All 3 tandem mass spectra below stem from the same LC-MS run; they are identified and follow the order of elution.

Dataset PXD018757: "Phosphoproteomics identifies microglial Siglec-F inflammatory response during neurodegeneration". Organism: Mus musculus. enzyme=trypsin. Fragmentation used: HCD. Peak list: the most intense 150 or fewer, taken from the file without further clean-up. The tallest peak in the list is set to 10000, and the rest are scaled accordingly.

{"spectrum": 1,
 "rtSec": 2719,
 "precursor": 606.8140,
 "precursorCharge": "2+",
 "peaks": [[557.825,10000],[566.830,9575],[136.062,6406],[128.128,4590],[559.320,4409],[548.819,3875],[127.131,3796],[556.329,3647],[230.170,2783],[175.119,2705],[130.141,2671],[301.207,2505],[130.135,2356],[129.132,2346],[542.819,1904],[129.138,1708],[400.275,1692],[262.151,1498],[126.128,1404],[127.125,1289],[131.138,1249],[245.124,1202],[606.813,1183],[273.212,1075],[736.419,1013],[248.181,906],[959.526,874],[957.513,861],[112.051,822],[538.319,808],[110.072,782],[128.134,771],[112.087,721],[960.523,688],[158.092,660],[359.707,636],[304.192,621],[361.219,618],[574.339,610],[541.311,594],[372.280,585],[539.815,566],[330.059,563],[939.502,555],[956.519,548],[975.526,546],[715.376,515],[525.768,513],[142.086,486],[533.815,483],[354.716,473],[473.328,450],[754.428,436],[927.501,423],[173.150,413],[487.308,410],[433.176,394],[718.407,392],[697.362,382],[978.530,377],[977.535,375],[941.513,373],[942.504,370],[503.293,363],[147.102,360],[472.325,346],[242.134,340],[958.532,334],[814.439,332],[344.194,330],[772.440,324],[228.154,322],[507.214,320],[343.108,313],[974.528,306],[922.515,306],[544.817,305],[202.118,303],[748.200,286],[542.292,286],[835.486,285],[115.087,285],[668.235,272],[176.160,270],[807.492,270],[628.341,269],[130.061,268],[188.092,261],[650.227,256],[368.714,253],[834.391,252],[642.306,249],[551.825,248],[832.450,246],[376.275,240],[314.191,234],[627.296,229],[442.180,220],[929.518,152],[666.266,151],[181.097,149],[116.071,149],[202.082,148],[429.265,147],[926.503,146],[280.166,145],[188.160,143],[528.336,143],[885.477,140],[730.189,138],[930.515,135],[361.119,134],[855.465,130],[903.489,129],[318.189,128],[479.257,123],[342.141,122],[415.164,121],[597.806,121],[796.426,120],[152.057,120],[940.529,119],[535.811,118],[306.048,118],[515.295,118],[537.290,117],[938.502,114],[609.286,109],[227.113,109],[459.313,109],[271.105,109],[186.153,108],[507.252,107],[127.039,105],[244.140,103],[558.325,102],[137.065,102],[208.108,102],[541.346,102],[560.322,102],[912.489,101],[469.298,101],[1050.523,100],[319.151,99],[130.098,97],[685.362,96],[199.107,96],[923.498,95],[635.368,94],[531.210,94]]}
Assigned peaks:
557.825: parent-H3PO4++
128.128: reporter
559.320: y5
127.131: reporter
556.329: b4-H3PO4
230.170: whole tag
175.119: y1
130.141: reporter
301.207: b1
130.135: reporter
129.132: reporter
129.138: reporter
400.275: b2
262.151: y2
126.128: reporter
127.125: reporter
131.138: reporter
245.124: y2-NH3
606.813: parent++
273.212: a1
128.134: reporter
112.087: R-NH3 immonium
158.092: y1-NH3
361.219: y3
541.311: y5-H2O
372.280: a2
715.376: y7-H3PO4
754.428: b6-H3PO4
487.308: b3
814.439: y8-H3PO4
344.194: y3-NH3
542.292: y5-NH3
628.341: y6-H3PO4
834.391: b6-H2O
280.166: y5++
597.806: parent-H2O++
940.529: b8-H3PO4
459.313: a3
244.140: y2-H2O
558.325: parent-H3PO4++ iso1
560.322: y5 iso1
469.298: b3-H2O
Call: [+229.1629]-AVSS[+79.9663]PTVSR
Confidence: 99%
Precursor error: +1.7 ppm; Matched intensity: 54%; Stretches of unproven order: P5-T6

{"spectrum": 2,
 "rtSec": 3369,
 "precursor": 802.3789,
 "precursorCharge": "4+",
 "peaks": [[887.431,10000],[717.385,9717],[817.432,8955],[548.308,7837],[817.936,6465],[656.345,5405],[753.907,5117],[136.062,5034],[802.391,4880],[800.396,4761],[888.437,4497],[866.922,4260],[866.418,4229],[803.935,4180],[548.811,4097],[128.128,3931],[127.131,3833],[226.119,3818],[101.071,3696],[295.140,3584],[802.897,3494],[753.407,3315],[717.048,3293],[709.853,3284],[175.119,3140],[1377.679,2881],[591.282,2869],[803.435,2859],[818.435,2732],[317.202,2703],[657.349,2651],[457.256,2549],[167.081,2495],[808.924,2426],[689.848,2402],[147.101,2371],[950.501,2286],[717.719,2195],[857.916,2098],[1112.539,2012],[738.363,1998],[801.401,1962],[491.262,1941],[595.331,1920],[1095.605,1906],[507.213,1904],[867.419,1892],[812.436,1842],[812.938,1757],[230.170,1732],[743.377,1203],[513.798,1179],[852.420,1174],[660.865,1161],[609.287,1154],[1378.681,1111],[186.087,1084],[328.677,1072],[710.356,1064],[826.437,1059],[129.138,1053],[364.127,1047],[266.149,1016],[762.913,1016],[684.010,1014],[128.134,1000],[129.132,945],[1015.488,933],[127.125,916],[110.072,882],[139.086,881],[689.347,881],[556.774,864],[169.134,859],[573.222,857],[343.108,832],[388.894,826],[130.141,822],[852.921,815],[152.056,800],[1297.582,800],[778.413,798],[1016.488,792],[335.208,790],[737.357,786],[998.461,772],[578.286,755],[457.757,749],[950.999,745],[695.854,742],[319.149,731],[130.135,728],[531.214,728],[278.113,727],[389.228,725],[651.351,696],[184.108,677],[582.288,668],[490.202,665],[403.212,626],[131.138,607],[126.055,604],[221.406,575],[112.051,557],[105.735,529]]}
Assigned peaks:
887.431: y8
817.432: b13-H3PO4++
548.308: b8-H3PO4++
817.936: b13-H3PO4++ iso1
656.345: y5
753.907: b12-H3PO4++ iso1
800.396: y7
888.437: y8 iso1
866.922: b13++ iso1
866.418: b13++
548.811: b8-H3PO4++ iso1
128.128: reporter
127.131: reporter
226.119: int. PQ
101.071: Q immonium
753.407: b12-H3PO4++
709.853: b10++
175.119: y1
1377.679: y13-H3PO4
591.282: y11-H3PO4++
818.435: b13-H3PO4++ iso2
317.202: b1
657.349: y5 iso1
457.256: b6++
857.916: b13-NH3++
1112.539: y10
738.363: b11++
801.401: y7 iso1
1095.605: b8-H3PO4
867.419: b13++ iso2
230.170: whole tag
743.377: y6
513.798: b7++
660.865: b10-H3PO4++
1378.681: y13-H3PO4 iso1
186.087: int. QG
328.677: y5++
710.356: b10++ iso1
129.138: reporter
364.127: int. PVS[+79.9663]
128.134: reporter
129.132: reporter
1015.488: y9
127.125: reporter
689.347: y13-H3PO4++
556.774: y10++
130.141: reporter
1016.488: y9 iso1
998.461: y9-NH3
457.757: b6++ iso1
130.135: reporter
131.138: reporter
Call: [+229.1629]-SPSQQRLS[+79.9663]PQGQQPVS[+79.9663]PQSGSPQQQR
Confidence: 98%
Precursor error: -0.1 ppm; Matched intensity: 62%; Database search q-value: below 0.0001; Stretches of unproven order: P2-R6, S8-Q10, P14-S16, P22-Q25

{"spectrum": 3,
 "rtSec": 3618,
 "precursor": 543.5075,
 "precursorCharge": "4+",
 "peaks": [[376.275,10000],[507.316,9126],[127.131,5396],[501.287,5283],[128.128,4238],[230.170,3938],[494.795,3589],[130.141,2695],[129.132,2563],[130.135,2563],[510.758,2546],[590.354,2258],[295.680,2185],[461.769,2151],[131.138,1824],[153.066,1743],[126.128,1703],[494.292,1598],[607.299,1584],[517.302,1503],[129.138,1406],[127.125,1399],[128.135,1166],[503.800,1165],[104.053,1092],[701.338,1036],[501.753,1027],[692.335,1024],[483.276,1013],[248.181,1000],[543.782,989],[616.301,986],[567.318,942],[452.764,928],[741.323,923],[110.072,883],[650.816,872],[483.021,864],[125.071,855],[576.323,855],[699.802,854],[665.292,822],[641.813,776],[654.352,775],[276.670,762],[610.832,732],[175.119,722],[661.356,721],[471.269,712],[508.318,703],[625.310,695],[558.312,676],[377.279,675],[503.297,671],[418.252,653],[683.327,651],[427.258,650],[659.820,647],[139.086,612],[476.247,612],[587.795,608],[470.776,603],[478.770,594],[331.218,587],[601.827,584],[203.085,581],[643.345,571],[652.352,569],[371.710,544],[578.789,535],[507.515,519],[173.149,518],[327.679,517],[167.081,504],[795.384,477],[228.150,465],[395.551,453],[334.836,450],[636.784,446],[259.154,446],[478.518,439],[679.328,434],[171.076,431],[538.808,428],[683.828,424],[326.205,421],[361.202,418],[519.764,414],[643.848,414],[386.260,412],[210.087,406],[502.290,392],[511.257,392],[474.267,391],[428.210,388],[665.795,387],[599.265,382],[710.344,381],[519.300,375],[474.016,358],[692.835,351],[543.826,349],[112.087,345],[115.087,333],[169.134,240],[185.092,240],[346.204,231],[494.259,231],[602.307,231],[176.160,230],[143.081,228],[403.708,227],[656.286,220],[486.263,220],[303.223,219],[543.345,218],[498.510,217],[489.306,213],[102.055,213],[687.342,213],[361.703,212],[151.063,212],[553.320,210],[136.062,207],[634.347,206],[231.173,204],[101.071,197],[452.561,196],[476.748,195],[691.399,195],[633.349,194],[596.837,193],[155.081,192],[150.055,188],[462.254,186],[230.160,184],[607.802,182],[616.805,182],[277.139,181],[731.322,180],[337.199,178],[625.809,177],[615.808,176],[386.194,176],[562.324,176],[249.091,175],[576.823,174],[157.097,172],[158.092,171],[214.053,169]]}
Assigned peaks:
376.275: y1
507.316: y2
127.131: reporter
501.287: b3-H3PO4
128.128: reporter
230.170: whole tag
130.141: reporter
129.132: reporter
130.135: reporter
510.758: b7-H3PO4++
590.354: y3-CH4SO
295.680: y3-CH4SO++
131.138: reporter
126.128: reporter
129.138: reporter
127.125: reporter
128.135: reporter
104.053: M immonium
616.301: b10-H3PO4++
699.802: b11-H2O++
665.292: b10++
654.352: y3
508.318: y2 iso1
377.279: y1 iso1
418.252: b2
427.258: b6-H3PO4++
659.820: b11-H3PO4++
476.247: b6++
587.795: b9-H3PO4++
331.218: b1
327.679: y3++
795.384: b5
636.784: b9++
502.290: b3-H3PO4 iso1
511.257: b7-H3PO4++ iso1
665.795: b10++ iso1
599.265: b3
710.344: b12-H3PO4++
112.087: R-NH3 immonium
656.286: b10-H2O++
303.223: a1
489.306: y2-H2O
231.173: whole tag iso1
476.748: b6++ iso1
691.399: y4-CH4SO
616.805: b10-H3PO4++ iso1
Call: [+229.1629]-TST[+79.9663]PVRS[+79.9663]PGGSTM[+15.9949]MK[+229.1629]
Confidence: 90%
Precursor error: +1.8 ppm; Matched intensity: 57%; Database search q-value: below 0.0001; Stretches of unproven order: P4-V5, S7-G9, S11-T12